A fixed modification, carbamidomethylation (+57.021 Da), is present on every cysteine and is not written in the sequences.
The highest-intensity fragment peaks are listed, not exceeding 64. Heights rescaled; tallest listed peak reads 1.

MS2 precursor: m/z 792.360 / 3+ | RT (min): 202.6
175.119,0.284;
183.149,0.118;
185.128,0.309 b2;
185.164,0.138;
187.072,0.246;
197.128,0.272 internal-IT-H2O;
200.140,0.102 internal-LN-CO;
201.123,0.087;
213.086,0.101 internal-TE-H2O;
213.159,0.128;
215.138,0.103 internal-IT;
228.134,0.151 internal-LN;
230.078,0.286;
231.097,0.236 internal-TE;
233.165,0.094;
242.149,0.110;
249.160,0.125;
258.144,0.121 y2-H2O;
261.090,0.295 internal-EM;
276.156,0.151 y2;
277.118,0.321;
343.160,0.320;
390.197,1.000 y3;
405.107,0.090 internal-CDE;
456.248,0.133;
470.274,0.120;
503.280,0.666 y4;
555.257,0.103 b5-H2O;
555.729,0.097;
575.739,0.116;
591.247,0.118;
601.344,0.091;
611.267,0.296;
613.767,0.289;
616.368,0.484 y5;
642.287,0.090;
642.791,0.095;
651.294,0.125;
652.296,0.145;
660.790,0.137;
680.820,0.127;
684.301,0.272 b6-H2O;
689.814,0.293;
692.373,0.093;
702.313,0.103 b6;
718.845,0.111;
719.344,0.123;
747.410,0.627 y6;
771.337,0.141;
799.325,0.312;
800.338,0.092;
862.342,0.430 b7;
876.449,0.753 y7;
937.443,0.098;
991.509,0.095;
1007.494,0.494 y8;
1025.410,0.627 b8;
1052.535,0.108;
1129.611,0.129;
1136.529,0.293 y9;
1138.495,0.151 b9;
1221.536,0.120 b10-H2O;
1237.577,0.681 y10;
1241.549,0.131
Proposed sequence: LAICDECYITEMEMLLNEK (prob. 99%)
Modified residues: only the fixed ones; Formula: C100H163N23O35S4; Organism: Homo sapiens; Precursor neutral mass: 2374.058 Da

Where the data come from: The material is from Homo sapiens. Recorded for this sample: material: cultured cells; medium: RPMI 1640 with 10% fetal calf serum. Spectra were acquired by HCD fragmentation.